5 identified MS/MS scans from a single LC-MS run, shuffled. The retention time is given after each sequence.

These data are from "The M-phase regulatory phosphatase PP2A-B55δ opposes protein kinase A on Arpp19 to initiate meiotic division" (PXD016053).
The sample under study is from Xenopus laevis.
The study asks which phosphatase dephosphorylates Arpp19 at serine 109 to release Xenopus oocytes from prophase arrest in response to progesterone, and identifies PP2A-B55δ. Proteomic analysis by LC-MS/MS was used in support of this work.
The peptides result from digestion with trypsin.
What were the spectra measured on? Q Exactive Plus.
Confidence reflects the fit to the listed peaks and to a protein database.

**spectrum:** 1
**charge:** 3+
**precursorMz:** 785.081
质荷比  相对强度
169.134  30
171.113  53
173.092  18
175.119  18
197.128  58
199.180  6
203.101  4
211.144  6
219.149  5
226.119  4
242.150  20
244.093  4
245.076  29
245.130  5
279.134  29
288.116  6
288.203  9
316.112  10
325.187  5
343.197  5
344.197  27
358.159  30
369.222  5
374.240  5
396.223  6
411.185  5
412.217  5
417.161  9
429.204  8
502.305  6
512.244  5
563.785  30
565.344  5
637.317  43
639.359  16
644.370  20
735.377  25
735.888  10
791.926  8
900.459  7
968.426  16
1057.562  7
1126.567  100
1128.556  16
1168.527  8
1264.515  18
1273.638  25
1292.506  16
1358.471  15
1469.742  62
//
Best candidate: GLATADEILPVFPENFHQNLK
Confidence: almost certain, 99%
Fragment assignments: 374.24: y3 | 502.31: y4 | 639.36: y5 | 900.46: y7 | 1126.57: y9 | 563.79: y9 2+ | 1273.64: y10 | 637.32: y10 2+ | 1469.74: y12 | 735.38: y12 2+ | 791.93: y13 2+ | 171.11: b2 | 242.15: b3 | 343.20: b4 | 325.19: b4-H2O | 396.22: b5-H2O | 169.13: int. PV-CO | 173.09: int. AT | 197.13: int. PV | 211.14: int. LP | 244.09: int. EN | 245.08: int. DE | 245.13: int. FP | 288.12: int. TAD | 316.11: int. ADE | 344.20: int. PVF | 358.16: int. DEI | 417.16: int. TADE
RT (min): 61.3

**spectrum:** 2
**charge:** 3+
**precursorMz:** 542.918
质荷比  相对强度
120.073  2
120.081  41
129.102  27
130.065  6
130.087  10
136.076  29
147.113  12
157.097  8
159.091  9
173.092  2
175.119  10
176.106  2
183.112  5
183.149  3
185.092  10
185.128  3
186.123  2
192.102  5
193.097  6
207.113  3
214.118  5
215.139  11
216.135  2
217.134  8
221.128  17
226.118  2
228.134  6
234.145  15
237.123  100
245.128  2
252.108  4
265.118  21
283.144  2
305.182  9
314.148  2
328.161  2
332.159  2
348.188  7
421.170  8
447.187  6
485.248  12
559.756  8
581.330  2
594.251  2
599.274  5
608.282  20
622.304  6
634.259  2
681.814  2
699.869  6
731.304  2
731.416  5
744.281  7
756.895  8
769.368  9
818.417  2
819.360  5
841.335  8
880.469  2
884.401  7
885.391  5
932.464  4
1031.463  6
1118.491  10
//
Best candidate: TYFPSFDFHHNSK
Confidence: almost certain, 99%
Fragment assignments: 147.11: y1 | 234.15: y2 | 348.19: y3 | 485.25: y4 | 622.30: y5 | 769.37: y6 | 884.40: y7 | 1031.46: y8 | 1118.49: y9 | 559.76: y9 2+ | 608.28: y10 2+ | 681.81: y11 2+ | 265.12: b2 | 129.10: y1-H2O | 130.09: y1-NH3 | 216.14: y2-H2O | 599.27: y10-H2O 2+ | 237.12: a2 | 157.10: int. PS-CO | 185.09: int. PS | 217.13: int. FP-CO | 245.13: int. FP | 252.11: int. HN | 314.15: int. FPS-H2O | 332.16: int. FPS | 447.19: int. PSFD | 120.08: immonium F | 136.08: immonium Y
RT (min): 44.6

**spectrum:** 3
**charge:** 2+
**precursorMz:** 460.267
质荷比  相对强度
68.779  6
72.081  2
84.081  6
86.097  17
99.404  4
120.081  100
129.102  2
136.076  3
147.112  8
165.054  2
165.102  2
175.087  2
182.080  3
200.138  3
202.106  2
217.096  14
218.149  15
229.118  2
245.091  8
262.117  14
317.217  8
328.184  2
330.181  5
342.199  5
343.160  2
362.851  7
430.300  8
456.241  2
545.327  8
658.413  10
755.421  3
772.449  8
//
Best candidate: FNIDLVAK
Confidence: almost certain, 99%
Fragment assignments: 147.11: y1 | 218.15: y2 | 317.22: y3 | 430.30: y4 | 545.33: y5 | 658.41: y6 | 772.45: y7 | 262.12: b2 | 129.10: y1-H2O | 200.14: y2-H2O | 245.09: b2-NH3 | 229.12: int. ID | 328.18: int. DLV | 342.20: int. IDL | 343.16: int. NID | 456.24: int. NIDL | 72.08: immonium V | 84.08: immonium K-NH3 | 86.10: immonium L/I | 120.08: immonium F
RT (min): 43.0

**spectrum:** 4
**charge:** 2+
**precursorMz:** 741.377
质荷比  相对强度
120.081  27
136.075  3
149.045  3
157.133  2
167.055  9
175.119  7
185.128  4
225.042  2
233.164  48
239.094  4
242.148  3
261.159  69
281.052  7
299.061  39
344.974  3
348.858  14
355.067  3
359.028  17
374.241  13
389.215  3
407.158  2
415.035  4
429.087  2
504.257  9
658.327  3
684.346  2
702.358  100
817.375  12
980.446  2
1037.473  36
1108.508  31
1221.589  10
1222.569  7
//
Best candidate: LFIAGYDPTPTMR
Confidence: almost certain, 99%
Fragment assignments: 175.12: y1 | 504.26: y4 | 702.36: y6 | 817.38: y7 | 980.45: y8 | 1037.47: y9 | 1108.51: y10 | 1221.59: y11 | 261.16: b2 | 374.24: b3 | 684.35: y6-H2O | 233.16: a2 | 157.13: int. IA-CO | 185.13: int. IA | 242.15: int. IAG | 389.22: int. FIAG | 407.16: int. AGYD | 120.08: immonium F | 136.08: immonium Y
RT (min): 50.4

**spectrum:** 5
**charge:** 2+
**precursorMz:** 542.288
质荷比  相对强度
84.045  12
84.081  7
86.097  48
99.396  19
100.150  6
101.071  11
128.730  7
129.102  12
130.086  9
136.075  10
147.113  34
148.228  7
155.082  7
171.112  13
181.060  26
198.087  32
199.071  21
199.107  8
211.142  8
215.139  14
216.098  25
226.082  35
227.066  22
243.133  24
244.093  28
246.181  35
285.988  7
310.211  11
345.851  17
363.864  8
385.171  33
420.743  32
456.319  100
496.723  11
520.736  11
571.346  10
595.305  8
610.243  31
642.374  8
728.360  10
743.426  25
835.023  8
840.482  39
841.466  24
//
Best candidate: QDPTADPIVK
Confidence: almost certain, 99%
Fragment assignments: 147.11: y1 | 246.18: y2 | 456.32: y4 | 571.35: y5 | 642.37: y6 | 743.43: y7 | 840.48: y8 | 420.74: y8 2+ | 244.09: b2 | 129.10: y1-H2O | 130.09: y1-NH3 | 226.08: b2-H2O | 227.07: b2-NH3 | 610.24: b6-H2O | 101.07: a1 | 216.10: a2 | 171.11: int. PT-CO | 199.11: int. PT | 211.14: int. PI | 310.21: int. PIV | 385.17: int. DPTA | 595.31: int. PTADPI | 84.05: immonium Q-NH3 | 84.08: immonium K-NH3 | 86.10: immonium L/I
RT (min): 21.8